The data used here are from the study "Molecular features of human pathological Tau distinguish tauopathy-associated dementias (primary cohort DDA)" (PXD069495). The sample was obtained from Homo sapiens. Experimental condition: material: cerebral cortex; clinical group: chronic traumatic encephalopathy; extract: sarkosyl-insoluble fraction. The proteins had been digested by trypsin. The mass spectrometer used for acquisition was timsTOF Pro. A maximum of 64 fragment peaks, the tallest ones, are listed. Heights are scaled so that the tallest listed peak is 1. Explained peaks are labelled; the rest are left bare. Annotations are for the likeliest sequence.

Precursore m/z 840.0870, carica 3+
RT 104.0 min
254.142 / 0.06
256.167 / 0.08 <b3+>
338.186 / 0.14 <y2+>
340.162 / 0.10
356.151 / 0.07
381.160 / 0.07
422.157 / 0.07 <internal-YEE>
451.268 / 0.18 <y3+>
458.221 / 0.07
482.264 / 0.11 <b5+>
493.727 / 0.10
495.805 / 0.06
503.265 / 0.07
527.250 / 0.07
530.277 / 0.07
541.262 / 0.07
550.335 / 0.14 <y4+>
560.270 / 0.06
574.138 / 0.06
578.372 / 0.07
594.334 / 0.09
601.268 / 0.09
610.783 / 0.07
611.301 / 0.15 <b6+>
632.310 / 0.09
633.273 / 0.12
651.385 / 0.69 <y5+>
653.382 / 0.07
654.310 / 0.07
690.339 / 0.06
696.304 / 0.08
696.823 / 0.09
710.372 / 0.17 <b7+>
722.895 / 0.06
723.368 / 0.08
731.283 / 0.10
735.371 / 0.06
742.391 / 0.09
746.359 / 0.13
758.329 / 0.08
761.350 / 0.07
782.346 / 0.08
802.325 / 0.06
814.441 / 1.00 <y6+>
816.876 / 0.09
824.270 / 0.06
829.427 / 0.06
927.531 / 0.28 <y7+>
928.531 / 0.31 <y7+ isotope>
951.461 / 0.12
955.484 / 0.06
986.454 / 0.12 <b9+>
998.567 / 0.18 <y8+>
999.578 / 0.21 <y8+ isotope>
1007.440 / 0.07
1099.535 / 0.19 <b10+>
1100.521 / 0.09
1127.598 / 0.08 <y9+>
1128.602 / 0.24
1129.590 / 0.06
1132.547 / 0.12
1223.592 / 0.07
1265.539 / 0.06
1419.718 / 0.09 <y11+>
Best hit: ALAPEEVEM[Oxidation]LYEEALYTVLYR (confidence 99%)
Modified residues: oxidation on M9 | Elemental formula: C115H176N24O37S | Theoretical neutral mass: 2517.2349 Da | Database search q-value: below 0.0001 | From protein: BAI1-associated protein 3 (BAIAP3, O94812) | Position in protein: 130-150 | Species: Homo sapiens | Residues the ladder does not order: A1-A3, P4-E5, E8-M9, Y11-E12, Y20-R21